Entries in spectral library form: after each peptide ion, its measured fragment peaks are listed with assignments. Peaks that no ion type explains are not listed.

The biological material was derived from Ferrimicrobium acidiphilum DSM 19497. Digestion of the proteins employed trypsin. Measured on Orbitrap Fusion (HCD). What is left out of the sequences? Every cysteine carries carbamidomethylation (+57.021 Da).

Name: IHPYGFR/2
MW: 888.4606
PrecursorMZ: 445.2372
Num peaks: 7
110.071 88 imm(H)
175.119 36 y1
223.153 70 a2
251.150 316 b2
388.695 79 y6++
542.268 37 y4
639.325 999 y5
ID confidence: 95%

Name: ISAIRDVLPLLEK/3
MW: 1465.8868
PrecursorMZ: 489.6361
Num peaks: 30
129.102 26 y1-H2O
130.086 18 y1-NH3
147.113 50 y1
173.128 55 a2
201.123 53 b2
211.144 18 internal LP
258.144 37 y2-H2O
276.156 50 y2
300.192 42 y5++
324.228 18 internal LPL
328.691 16 b6++
378.223 10 b7++
389.240 59 y3
453.270 24 internal PLLE
483.293 10 b9++
502.323 18 y4
598.373 37 y10++
599.376 225 y5
633.893 333 y11++
656.376 24 b6
668.407 60 y12-H2O++
677.409 999 y12++
712.459 25 y6
727.446 33 a7
755.441 223 b7
840.528 10 a8
868.525 50 b8
965.576 80 b9
1050.665 23 a10
1078.658 71 b10
ID confidence: 99%

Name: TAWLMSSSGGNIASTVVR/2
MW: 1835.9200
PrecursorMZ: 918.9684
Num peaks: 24
159.092 370 imm(W)
173.092 44 b2
175.119 79 y1
272.176 89 internal WL-CO
274.188 53 y2
300.169 74 internal WL
359.172 445 b3
444.262 50 a4
454.250 41 b4-H2O
472.257 207 b4
474.306 56 y4
561.337 124 y5
603.297 41 b5
632.377 193 y6
731.382 42 y15-NH3++
745.460 84 y7
916.524 132 y9
973.544 468 y10
1060.580 483 y11
1147.612 450 y12
1234.643 999 y13
1347.658 73 y14-H2O
1365.681 821 y14
1478.765 251 y15
ID confidence: 99%

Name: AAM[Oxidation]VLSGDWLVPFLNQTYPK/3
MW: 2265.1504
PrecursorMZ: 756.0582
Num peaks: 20
159.092 39 imm(W)
217.133 26 internal PF-CO
244.165 61 y2
245.126 39 internal PF
290.115 45 b3
389.185 44 b4
502.269 88 b5
508.275 30 y4
554.296 450 y9++
603.831 61 y10++
750.379 49 y6
761.349 91 b8
863.464 73 y7
947.429 253 b9
996.521 34 b10-CH4SO
1010.531 53 y8
1060.511 150 b10
1107.584 999 y9
1159.588 59 b11
1206.655 54 y10
ID confidence: 99%